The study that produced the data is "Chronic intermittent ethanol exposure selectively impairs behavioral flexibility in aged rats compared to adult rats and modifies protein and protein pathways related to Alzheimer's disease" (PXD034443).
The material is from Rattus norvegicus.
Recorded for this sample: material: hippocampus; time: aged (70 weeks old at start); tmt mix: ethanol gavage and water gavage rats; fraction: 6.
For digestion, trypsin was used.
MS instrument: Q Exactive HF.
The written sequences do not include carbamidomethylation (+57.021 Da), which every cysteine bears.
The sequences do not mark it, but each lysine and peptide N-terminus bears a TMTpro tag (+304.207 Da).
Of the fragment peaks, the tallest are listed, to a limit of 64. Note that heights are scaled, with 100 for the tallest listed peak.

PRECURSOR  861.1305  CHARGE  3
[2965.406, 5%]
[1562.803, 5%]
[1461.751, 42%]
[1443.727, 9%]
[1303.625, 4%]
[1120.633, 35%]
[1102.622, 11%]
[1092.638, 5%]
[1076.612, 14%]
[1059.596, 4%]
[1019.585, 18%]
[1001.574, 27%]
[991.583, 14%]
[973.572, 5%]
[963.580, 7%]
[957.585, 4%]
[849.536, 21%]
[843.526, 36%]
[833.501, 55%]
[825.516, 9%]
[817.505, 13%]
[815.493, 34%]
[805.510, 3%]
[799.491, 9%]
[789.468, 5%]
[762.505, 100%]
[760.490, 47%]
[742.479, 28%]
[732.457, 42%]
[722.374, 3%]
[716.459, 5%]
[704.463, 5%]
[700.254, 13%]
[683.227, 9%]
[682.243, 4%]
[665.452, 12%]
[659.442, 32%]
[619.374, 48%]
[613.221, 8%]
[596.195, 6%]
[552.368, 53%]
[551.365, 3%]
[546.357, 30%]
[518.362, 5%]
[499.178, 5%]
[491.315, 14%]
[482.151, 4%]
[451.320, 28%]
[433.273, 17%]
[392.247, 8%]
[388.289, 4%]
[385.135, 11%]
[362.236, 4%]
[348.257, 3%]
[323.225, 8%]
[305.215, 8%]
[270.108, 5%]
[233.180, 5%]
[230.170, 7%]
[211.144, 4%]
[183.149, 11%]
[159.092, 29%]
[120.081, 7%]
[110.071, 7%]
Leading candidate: SVQLTWTPGDDNNSPITK
P(correct): 0.99
Elemental formula: C101[13C]14H183N25[15N]4O37
Matched intensity: 65%
Bonds covered: 13 of 17
Measured neutral mass: 2580.370 Da
Residues the ladder does not order: P8-N12
Identified fragments:
159.09  imm. W
183.15  internal PI-28
211.14  internal PI
270.11  internal PGD
305.22  whole tag
385.14  internal PGDD
392.25  b1
451.32  y1
491.32  b2
499.18  internal PGDDN
552.37  y2
613.22  internal PGDDNN
619.37  b3
665.45  y3
704.46  a4
722.37  y11-18^2
732.46  b4
762.51  y4
805.51  a5
815.49  b5-18
833.50  b5
849.54  y5
963.58  y6
991.58  a6
1001.57  b6-18
1019.59  b6
1092.64  a7
1102.62  b7-18
1120.63  b7
1461.75  y11
1562.80  y12